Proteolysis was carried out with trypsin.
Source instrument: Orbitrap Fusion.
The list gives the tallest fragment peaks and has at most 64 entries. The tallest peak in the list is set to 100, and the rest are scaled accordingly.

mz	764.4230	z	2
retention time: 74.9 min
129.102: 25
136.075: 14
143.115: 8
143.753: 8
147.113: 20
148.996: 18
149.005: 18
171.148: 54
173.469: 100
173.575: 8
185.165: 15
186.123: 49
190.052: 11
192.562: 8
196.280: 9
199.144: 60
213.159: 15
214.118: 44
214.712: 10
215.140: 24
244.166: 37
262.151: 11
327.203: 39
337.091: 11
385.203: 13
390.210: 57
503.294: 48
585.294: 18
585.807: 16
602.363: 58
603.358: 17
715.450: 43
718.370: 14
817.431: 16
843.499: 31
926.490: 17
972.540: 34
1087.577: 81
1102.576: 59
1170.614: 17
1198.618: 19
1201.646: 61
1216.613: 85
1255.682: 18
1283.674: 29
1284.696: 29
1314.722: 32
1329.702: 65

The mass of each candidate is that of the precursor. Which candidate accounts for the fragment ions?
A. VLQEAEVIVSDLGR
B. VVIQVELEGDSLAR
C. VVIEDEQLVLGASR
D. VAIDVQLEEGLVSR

C. The matched b and y ions number 1 for A, 3 for B, 12 for C and 1 for D.

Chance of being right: 99%
Labelled peaks: 171.148 = a2; 185.165 = internal VI-CO; 199.144 = b2; 213.159 = internal VI; 262.151 = y2; 390.210 = y4; 503.294 = y5; 602.363 = y6; 715.450 = y7; 843.499 = y8; 926.490 = b8; 972.540 = y9; 1087.577 = y10; 1198.618 = y11-H2O; 1216.613 = y11; 1329.702 = y12